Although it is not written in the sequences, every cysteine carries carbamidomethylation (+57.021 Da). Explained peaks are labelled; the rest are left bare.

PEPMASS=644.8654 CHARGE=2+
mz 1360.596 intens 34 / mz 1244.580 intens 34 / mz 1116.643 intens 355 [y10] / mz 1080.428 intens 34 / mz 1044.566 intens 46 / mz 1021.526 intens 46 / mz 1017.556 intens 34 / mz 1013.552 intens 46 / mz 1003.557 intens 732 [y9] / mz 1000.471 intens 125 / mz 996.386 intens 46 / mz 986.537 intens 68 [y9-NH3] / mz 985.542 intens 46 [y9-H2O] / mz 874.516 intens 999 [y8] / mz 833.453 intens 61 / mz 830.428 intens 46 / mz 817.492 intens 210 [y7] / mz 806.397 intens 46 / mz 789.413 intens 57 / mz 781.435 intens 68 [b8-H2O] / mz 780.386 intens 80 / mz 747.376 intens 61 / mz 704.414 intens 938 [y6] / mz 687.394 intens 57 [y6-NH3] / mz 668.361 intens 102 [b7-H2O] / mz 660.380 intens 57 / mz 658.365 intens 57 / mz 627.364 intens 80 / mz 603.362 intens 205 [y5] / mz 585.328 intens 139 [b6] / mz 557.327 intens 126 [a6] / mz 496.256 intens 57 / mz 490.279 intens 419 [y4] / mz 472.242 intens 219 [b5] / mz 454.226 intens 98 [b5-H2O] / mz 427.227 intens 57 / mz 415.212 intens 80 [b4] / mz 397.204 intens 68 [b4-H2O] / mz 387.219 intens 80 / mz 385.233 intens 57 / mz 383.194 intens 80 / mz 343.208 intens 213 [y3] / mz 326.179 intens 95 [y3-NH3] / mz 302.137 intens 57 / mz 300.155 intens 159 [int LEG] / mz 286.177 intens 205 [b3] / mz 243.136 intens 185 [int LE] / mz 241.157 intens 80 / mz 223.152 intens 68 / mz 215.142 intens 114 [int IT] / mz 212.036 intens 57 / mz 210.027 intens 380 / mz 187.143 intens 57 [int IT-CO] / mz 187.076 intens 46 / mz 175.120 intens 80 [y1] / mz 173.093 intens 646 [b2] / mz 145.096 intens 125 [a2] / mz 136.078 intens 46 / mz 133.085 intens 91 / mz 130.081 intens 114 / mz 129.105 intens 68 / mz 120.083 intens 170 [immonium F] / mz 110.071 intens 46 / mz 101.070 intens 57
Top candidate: TALEGITIFPAR
Est. probability: 99%
Modifications: none; Molecular formula: C59H97N15O17; Theoretical neutral mass: 1287.7187 Da; Observed mass: 1287.716 Da

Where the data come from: Species sampled: Bacillus thuringiensis. Protease: trypsin. Acquisition was done on TripleTOF 6600.